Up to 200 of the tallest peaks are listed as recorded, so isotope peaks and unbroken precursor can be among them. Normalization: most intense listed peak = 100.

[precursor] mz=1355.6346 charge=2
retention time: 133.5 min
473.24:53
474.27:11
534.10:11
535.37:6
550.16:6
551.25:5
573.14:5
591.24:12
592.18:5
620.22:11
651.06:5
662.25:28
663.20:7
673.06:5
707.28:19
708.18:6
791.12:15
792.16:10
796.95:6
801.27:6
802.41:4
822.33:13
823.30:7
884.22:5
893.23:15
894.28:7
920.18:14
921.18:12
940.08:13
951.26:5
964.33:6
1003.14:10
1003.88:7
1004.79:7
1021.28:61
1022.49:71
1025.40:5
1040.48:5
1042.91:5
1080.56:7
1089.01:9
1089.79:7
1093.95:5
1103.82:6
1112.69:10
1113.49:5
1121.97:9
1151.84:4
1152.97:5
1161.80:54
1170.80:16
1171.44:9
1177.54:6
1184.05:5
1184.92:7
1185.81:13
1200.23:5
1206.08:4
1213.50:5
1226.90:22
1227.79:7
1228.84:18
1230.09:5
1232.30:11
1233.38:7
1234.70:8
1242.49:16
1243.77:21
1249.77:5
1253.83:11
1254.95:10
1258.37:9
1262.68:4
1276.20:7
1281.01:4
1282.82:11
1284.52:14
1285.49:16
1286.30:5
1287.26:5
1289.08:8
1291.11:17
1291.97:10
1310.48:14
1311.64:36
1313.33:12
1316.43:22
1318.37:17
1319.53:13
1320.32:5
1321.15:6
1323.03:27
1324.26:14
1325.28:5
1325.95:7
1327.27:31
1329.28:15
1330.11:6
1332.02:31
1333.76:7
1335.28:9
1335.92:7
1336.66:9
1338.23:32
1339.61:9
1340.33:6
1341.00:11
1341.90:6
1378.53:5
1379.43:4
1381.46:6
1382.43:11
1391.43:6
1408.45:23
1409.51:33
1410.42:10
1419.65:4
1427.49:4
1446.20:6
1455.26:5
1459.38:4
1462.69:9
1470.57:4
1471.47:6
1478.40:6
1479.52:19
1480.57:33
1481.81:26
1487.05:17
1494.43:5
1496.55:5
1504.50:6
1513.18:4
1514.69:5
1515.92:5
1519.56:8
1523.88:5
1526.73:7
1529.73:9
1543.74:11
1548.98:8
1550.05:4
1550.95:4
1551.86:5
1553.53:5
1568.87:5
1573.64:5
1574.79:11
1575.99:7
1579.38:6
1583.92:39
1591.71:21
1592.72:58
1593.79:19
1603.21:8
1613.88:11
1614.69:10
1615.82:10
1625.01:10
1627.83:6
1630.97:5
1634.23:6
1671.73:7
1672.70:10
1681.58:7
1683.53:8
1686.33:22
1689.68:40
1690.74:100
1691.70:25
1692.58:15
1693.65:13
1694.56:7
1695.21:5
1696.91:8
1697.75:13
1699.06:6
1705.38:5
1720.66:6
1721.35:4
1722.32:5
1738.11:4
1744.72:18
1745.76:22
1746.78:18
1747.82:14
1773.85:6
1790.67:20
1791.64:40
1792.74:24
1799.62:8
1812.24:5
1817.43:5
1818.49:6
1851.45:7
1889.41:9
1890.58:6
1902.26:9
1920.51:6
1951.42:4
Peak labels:
| m/z | ion |
|---|---|
| 473.24 | y2 |
| 474.27 | y2 isotope |
| 534.10 | b4 |
| 573.14 | b5-18 |
| 591.24 | b5 |
| 592.18 | b5 isotope |
| 620.22 | y3 |
| 662.25 | b6 |
| 663.20 | b6 isotope |
| 707.28 | y4 |
| 708.18 | y4 isotope |
| 791.12 | b7 |
| 792.16 | b7 isotope |
| 822.33 | y5 |
| 823.30 | y5 isotope |
| 893.23 | y6 |
| 894.28 | y6 isotope |
| 920.18 | b8 |
| 964.33 | y7 |
| 1021.28 | b9 or y8 |
| 1089.01 | y19(2+) |
| 1213.50 | b11-18 |
| 1284.52 | b12-18 |
| 1285.49 | b12-17 |
| 1286.30 | b12-17 isotope |
| 1291.11 | y22(2+) |
| 1310.48 | y11-98 |
| 1381.46 | y12-98 |
| 1408.45 | y11 |
| 1479.52 | y12 |
| 1591.71 | y14-98 or b15-98 |
| 1592.72 | y13 |
| 1593.79 | y13 isotope |
| 1672.70 | y14-17 or b15-17 |
| 1689.68 | y14 |
| 1790.67 | y15 or b18-98 |
| 1799.62 | b17-18 |
Proposed peptide: (+42.01)-SLQYGAEETPLAGS(+79.97)YGAADSFPK(+229.16) - 80% / (+42.01)-SLQYGAEET(+79.97)PLAGSYGAADSFPK(+229.16) - 15%
Species: Mus musculus; Neutral mass: 2709.255 Da

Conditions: The sample originates from Mus musculus. Sample details: strain: Collaborative Cross strains (mixed in multiplex); material: liver; treatment: fasted 6 hours; extract: Fe-NTA phosphopeptide enrichment; multiplexed samples: male and female mice of 58 Collaborative Cross strains plus pooled reference. Cleaved with trypsin. Fragmented by CID. Low-resolution MS/MS; allow 0.5 m/z on fragment masses.